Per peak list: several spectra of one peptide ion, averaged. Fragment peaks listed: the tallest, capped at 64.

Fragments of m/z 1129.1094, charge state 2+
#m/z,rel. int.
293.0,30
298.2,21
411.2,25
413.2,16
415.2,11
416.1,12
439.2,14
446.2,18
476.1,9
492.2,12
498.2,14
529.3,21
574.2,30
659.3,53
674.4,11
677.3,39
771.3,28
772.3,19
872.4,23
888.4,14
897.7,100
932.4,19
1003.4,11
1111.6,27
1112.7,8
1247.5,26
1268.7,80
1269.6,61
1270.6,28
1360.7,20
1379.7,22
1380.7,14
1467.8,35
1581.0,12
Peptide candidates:
  SIYELAIAQPALDTPEVLWK: 0.90
Mods: none
Elemental formula: C106H165N23O31
Matched intensity: 46%
Bond coverage: 7 of 19
Assigned peaks:
ion	m/z
y3	446.2
b4-17	476.1
b6-18	659.3
y5	674.4
b6	677.3
y6	771.3
y7	872.4
y11	1268.7
y11 M+1	1269.6
y12-17	1379.7
y12-17 M+1	1380.7
y13	1467.8
y14	1581.0

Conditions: Taxon: Zea mays. The experiment used HCD for fragmentation. Fragments were measured at unit resolution, so match them within 0.5 m/z.